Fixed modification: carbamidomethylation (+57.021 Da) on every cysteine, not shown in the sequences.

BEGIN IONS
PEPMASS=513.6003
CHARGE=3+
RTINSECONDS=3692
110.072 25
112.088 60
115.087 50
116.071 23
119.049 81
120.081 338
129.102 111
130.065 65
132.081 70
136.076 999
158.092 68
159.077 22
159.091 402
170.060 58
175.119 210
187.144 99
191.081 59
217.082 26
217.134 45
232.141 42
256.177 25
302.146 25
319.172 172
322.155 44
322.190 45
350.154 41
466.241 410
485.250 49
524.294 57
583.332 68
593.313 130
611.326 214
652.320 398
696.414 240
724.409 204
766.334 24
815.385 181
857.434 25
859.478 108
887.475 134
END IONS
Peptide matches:
- RVPGGGSLYWFSGR	0.99
Modified residues: none
Monoisotopic mass: 1537.7790 Da
Matched intensity: 82%
Precursor neutral mass: 1537.779 Da
Order not shown by the fragments: R1-V2, P3-G6
Ion assignments: imm Y 136.076; y4 466.241; imm W 159.091; y5 652.320; b2-NH3^2+ 120.081; a8 696.414; b7 611.326; y1 175.119; b8 724.409; y6 815.385; y3 319.172; b9 887.475; b7-H2O 593.313; a9 859.478; y1-NH3 158.092; a7 583.332; imm R-NH3 112.088; b6 524.294; y2 232.141; y3-NH3 302.146; b2 256.177

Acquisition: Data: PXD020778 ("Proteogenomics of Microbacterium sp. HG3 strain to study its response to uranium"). Sample species: Microbacterium sp. Sample details: strain: HG3. Digestion enzyme: trypsin. Instrument | Q Exactive HF.